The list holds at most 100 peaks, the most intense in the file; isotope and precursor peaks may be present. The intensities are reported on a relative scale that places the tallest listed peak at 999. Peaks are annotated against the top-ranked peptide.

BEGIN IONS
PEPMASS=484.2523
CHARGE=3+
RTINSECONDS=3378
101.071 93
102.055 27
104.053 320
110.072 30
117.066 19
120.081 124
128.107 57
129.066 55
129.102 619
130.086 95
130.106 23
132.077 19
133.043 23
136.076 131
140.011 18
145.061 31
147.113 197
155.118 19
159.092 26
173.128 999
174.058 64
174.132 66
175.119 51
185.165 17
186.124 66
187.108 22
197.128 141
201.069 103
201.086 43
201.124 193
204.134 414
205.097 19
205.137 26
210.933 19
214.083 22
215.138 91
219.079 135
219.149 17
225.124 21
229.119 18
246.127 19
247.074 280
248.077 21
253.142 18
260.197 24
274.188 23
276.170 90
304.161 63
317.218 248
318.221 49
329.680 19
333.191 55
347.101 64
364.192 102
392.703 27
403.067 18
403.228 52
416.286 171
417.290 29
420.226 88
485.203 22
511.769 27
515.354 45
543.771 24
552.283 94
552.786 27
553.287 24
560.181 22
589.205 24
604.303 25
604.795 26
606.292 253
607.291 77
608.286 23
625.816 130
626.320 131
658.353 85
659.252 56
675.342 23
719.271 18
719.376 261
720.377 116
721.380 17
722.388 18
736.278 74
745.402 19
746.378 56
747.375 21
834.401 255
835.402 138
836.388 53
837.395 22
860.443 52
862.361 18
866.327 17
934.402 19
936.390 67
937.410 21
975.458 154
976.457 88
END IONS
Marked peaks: {"147.113": "y1 +K", "204.134": "y2 +G", "317.218": "y3 +I", "416.286": "y4 +V", "515.354": "y5 +V", "745.402": "y7 +DD", "860.443": "y8 +D", "975.458": "y9 +D", "552.283": "y10²⁺ +K", "625.816": "y11²⁺ +F", "675.342": "y12²⁺ +V", "201.124": "b2 +TV", "936.390": "b8", "129.102": "y1-H2O", "130.086": "y1-NH3", "186.124": "y2-H2O", "187.108": "y2-NH3", "543.771": "y10-NH3²⁺", "173.128": "a2", "120.081": "F immonium", "130.106": "y1-H2O isotope", "174.132": "a2 isotope", "205.137": "y2 isotope", "318.221": "y3 isotope", "417.290": "y4 isotope", "552.786": "y10²⁺ isotope", "553.287": "y10²⁺ 2nd isotope", "626.320": "y11²⁺ isotope", "976.457": "y9 isotope"}
Rank 1: TVFKDDDDVVIGK
Confidence in the match: 99%
Alternative assignments: none close
Modifications: none
Formula: C64H103N15O23
Calculated monoisotopic mass: 1449.7351 Da
Mass error: -0.0 ppm
Source protein: Actin-related protein 2/3 complex subunit 2 (ARPC2, O15144)
Measured neutral mass: 1449.735 Da
Order taken from the database: none

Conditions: Organism(s): Homo sapiens. Sample details: material: peripheral blood mononuclear cell nuclear extract; treatment: none (nuclear proteome); extract: nuclear extract, FASP digest; method: label-free, SAX fractionation; fraction: SAX pH 4. Fragmentation was done with HCD.